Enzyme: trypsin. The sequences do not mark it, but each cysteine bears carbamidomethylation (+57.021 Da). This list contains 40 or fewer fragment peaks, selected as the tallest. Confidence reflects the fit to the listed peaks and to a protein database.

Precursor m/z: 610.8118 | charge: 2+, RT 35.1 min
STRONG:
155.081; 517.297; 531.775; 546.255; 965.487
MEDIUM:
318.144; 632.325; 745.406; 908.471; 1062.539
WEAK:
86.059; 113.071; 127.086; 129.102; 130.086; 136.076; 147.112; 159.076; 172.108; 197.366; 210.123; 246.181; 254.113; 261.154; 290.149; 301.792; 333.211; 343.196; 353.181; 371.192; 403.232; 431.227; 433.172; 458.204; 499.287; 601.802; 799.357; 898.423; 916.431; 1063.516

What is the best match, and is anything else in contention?
1. GTPGYLDPSSVK | 99%

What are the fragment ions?
147.11 [y1], 246.18 [y2], 333.21 [y3], 517.30 [y5], 632.33 [y6], 745.41 [y7], 908.47 [y8], 965.49 [y9], 1062.54 [y10], 531.78 [y10²⁺], 159.08 [b2], 129.10 [y1-H2O], 130.09 [y1-NH3], 499.29 [y5-H2O], 458.20 [b5-H2O], 601.80 [p-H2O²⁺], 127.09 [int. PG-CO], 155.08 [int. PG], 318.14 [int. PGY], 371.19 [int. PSSV], 431.23 [int. PGYL], 546.26 [int. PGYLD], 136.08 [immonium Y]

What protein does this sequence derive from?
inorganic diphosphatase (SMACR_08112, A0A8S8ZD25), residues 303 to 314.

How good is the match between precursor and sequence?
With a calculated m/z of 610.8115, the error comes to +0.5 ppm.

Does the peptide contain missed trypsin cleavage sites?
No, none.